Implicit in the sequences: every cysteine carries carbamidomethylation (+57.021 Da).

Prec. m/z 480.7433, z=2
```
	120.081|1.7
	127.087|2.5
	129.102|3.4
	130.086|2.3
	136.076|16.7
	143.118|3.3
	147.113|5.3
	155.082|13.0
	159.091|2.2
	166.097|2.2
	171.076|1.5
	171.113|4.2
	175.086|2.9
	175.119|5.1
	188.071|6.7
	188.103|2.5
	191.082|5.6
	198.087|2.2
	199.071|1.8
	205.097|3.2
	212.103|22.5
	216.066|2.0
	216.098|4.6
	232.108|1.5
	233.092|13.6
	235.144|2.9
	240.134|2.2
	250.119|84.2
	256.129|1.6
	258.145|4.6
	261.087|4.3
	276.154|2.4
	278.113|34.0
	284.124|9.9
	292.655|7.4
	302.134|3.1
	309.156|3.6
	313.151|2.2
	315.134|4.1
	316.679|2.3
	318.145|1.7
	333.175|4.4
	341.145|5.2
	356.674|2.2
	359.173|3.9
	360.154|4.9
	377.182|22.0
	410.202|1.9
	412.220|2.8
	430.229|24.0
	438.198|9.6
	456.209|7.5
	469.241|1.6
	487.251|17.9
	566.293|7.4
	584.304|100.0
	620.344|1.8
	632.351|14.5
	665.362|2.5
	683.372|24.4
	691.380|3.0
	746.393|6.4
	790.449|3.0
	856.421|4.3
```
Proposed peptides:
1) NYVPGPGEK, 99%
Mass error: +0.8 ppm
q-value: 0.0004
Protein match: High mobility group protein B1 (MGAL_10B077304, A0A8B6H1K1)
Protein's organism: Mytilus galloprovincialis
Measured neutral mass: 959.472 Da
Residues the ladder does not order: N1-Y2
Fragment assignments: 127.087 is int PG-28, 129.102 is y1-18, 130.086 is y1-17, 136.076 is immonium Y, 147.113 is y1, 155.082 is int PG, 212.103 is int GPG, 250.119 is a2, 258.145 is y2-18, 261.087 is b2-17, 276.154 is y2, 278.113 is b2, 284.124 is int PGE, 292.655 is y6^2, 309.156 is int PGPG, 333.175 is y3, 341.145 is int GPGE, 359.173 is b3-18, 360.154 is b3-17, 377.182 is b3, 412.220 is y4-18, 430.229 is y4, 438.198 is int PGPGE, 469.241 is y5-18, 487.251 is y5, 566.293 is y6-18, 584.304 is y6, 665.362 is y7-18, 683.372 is y7

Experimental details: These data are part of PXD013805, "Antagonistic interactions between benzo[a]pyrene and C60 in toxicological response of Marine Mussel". Sample organism: Mytilus galloprovincialis. Recorded for this sample: material: digestive gland. Protease: trypsin. Mass spectrometer used: LTQ Orbitrap Velos.